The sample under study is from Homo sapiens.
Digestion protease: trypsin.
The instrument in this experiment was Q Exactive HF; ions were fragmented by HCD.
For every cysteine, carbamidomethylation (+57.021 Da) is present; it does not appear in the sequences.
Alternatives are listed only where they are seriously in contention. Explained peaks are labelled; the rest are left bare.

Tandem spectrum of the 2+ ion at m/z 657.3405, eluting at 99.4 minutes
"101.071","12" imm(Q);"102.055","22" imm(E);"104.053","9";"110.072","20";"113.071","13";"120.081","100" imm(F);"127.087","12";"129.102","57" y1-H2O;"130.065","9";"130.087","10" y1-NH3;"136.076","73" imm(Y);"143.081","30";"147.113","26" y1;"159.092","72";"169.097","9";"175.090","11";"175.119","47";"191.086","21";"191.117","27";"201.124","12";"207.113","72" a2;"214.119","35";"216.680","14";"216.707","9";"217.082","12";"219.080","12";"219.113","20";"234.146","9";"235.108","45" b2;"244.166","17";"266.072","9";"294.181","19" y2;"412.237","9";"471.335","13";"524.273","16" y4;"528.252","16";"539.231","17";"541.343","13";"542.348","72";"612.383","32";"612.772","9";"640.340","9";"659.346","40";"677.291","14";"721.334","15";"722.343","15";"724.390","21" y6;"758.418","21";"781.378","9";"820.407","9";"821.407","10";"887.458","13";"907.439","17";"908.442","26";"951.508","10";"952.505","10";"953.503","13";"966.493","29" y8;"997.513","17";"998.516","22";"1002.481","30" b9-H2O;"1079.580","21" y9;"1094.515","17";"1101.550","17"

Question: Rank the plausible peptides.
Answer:
1) AYLNQTVTEFK - 99%